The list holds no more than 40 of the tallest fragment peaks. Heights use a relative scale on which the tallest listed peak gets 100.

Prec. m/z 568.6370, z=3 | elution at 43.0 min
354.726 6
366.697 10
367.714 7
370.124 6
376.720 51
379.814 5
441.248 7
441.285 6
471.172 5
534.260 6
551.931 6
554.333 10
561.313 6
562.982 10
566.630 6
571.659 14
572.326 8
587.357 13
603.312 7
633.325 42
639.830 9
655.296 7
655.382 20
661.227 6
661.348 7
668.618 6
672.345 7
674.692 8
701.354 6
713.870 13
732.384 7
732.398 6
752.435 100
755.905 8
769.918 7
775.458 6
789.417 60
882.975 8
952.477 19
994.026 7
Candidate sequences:
- KEFEVVGYPTLKFF (confidence 99%)
Modifications: none; Calculated mass: 1702.8970 Da; Explained intensity: 65%; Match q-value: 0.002; From protein: Protein disulfide-isomerase A2 (Pdia2, D3Z6P0); Organism: Mus musculus; Neutral mass: 1702.889 Da; Residues whose order the peaks leave open: K1-E4, K12-F13
Fragment annotation: {"y3": 441.248, "y4": 554.333, "y5": 655.382, "y6": 752.435, "y6²⁺": 376.720, "b4": 534.260, "b5": 633.325, "b6": 732.398, "b6²⁺": 366.697, "b7": 789.417, "b8": 952.477, "b13²⁺": 769.918, "y6-H2O²⁺": 367.714, "internal PTLKF": 587.357}

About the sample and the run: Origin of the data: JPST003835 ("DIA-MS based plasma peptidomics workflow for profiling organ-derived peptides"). Derived from Mus musculus. Conditions of this sample: material: pancreas; extract: endogenous peptide extract. Enzyme field: none; sample not digested. Spectrometer: timsTOF HT.